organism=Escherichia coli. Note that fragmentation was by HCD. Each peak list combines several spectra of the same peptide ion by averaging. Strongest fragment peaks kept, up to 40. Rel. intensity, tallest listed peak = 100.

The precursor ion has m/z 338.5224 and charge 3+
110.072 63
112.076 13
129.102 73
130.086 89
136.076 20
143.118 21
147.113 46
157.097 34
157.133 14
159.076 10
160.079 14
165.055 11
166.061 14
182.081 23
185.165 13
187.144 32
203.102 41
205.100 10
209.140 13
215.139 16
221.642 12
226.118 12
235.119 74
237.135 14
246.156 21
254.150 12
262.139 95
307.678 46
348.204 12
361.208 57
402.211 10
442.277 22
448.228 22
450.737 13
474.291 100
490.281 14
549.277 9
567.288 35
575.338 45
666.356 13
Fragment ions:
110.07,imm H
129.10,y1-H2O
130.09,y1-NH3
147.11,y1
348.20,b3
402.21,y7²⁺
450.74,y8²⁺
549.28,y5-H2O
567.29,y5
666.36,y6
Call: LPHVPEGHK (confidence 99%)
Bonds covered: 5 of 8; Protein match: 6-carboxy-5,6,7,8-tetrahydropterin synthase (queD, P65870)